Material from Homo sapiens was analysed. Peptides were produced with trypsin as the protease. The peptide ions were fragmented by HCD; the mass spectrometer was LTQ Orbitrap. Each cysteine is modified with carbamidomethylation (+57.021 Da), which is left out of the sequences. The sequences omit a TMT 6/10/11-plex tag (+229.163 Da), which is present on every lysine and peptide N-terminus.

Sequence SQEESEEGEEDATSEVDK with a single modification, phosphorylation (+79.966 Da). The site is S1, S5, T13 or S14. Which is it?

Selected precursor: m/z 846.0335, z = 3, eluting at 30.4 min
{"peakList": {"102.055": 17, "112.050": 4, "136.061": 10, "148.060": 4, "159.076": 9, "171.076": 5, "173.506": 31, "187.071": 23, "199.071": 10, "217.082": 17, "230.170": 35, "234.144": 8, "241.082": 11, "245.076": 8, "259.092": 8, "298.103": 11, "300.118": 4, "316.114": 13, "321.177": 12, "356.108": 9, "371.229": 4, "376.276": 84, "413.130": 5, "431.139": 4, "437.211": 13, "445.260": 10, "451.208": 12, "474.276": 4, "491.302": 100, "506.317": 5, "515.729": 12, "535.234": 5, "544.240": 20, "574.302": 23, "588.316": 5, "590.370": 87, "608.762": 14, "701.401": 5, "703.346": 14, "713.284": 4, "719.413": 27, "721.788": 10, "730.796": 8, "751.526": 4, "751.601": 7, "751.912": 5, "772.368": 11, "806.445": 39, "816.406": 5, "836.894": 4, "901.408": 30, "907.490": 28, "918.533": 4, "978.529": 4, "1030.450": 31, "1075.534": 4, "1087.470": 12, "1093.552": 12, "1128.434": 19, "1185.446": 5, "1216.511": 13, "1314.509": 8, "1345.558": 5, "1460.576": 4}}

Fits S5, not S1: b2 at 445.260, b3 at 574.302 and b4 at 703.346. For y6 at 907.490, y8 at 1093.552 and b7 at 1128.434, S5 gives a match and placement on T13 gives none. Looking at y5 at 806.445, y6 at 907.490 and b7 at 1128.434, the match is with S5, not with S14. The modification sits at S5, so the peptide is SQEES(ph)EEGEEDATSEVDK.

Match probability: 0.99
Peak annotations:
- E immonium, 102.055
- internal-EG-28, 159.076
- internal-EG, 187.071
- internal-SE-18, 199.071
- internal-SE, 217.082
- intact tag, 230.170
- internal-EE-18, 241.082
- internal-ED, 245.076
- internal-EE, 259.092
- internal-EEG-18, 298.103
- internal-EEG, 316.114
- y1, 376.276
- internal-GEED, 431.139
- b2, 445.260
- y2-17, 474.276
- y2, 491.302
- b3, 574.302
- y3, 590.370
- y4-18, 701.401
- b4, 703.346
- y4, 719.413
- b5-98, 772.368
- y5, 806.445
- b6-98, 901.408
- y6, 907.490
- y7, 978.529
- b7-98, 1030.450
- b8-98, 1087.470
- y8, 1093.552
- b7, 1128.434
- b8, 1185.446
- b9-98, 1216.511
- b10-98, 1345.558
- b11-98, 1460.576